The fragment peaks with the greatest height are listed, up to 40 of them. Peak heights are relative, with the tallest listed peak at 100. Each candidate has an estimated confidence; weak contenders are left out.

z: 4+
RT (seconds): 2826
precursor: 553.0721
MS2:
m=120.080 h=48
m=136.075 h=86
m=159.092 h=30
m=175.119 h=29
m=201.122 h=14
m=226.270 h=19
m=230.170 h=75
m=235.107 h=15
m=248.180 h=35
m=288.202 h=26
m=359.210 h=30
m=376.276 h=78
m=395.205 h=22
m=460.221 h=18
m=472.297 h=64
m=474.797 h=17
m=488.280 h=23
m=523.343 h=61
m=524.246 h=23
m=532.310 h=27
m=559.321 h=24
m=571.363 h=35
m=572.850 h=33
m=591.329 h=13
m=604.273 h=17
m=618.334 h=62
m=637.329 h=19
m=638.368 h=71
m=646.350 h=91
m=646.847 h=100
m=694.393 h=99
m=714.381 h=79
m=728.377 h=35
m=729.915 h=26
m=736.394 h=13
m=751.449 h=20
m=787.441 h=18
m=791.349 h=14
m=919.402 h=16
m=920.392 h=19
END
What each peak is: 376.276 [y1 +K[TMT6plex]], 523.343 [y2 +F], 638.368 [y3 +D], 751.449 [y4 +L], 359.210 [b1 +[TMT6plex]-E], 472.297 [b2 +I], 571.363 [b3 +V], 787.441 [b5 +TD], 572.850 [b6++ +K[TMT6plex]], 694.393 [b8++ +QD], 729.915 [b9++ +A], 120.080 [immonium F], 230.170 [cleaved tag]
Best hit: [TMT6plex]-EIVTDK[TMT6plex]QDALDFK[TMT6plex]
ID confidence: high
Elemental formula: C91[13C]12H168N19[15N]3O30
Calculated monoisotopic mass: 2208.2610 Da
Share of listed intensity explained: 43%
Bonds covered: 10 of 12
Protein's organism: Homo sapiens
Order taken from the database: T4-D5, Q7-D8

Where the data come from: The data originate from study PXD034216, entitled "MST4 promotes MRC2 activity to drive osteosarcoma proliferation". Sample from Homo sapiens. Peptides were generated by digestion with trypsin. Instrument: Orbitrap Fusion; fragmentation: HCD.